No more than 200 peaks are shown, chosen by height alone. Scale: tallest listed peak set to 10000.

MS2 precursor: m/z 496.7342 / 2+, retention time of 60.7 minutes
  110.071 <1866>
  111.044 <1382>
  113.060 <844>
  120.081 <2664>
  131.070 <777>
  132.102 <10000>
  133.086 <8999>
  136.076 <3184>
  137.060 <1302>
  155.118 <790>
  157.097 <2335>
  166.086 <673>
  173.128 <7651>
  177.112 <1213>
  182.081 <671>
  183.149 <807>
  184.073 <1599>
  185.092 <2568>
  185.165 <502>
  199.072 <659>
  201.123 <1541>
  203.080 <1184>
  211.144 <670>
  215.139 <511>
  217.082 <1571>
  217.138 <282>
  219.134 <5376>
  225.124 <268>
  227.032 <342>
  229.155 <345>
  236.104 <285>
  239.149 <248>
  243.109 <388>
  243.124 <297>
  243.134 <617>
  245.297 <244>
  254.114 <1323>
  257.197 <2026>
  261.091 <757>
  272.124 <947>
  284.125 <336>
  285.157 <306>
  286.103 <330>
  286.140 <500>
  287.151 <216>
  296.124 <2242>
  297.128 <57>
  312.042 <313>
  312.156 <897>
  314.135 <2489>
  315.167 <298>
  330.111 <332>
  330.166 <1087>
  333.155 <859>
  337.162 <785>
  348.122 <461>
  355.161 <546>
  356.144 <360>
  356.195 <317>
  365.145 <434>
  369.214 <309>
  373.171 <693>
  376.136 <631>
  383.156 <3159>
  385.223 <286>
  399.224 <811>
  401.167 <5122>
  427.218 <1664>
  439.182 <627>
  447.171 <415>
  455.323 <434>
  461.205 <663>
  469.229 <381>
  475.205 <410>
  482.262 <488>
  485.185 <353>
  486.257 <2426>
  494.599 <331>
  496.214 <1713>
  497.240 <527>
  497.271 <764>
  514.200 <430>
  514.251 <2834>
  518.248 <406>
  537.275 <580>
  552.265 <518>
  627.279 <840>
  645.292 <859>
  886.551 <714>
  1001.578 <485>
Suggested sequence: SPSEIMESL
Estimated confidence: 99%
Also possible: none found
Elemental formula: C41H69N9O17S
Calculated mass: 991.4532 Da
Mass error: +0.6 ppm
Intensity explained: 43%
Backbone bonds with an ion: 7 of 8
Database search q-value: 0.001
Peaks accounted for:
  132.102 y1
  157.097 a2
  185.092 b2
  201.123 y2-H2O
  219.134 y2
  254.114 b3-H2O
  272.124 b3
  296.124 int(PSE-H2O)
  297.128 int(PSE-H2O) isotope
  314.135 int(PSE)
  330.111 int(MES-H2O)
  330.166 y3-H2O
  348.122 int(MES)
  373.171 a4
  383.156 b4-H2O
  401.167 b4
  427.218 int(PSEI)
  461.205 y4-H2O
  486.257 a5
  514.251 b5
  627.279 b6-H2O
  645.292 b6

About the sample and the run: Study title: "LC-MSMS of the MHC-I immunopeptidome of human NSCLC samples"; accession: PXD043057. The sample was taken from Homo sapiens. Sample conditions: material: lung tumor tissue; clinical group: non-small cell lung carcinoma; extract: MHC class I immunoprecipitation (W6/32), eluted peptides. Enzyme field: none; sample not digested. MS/MS acquired on orbitrap.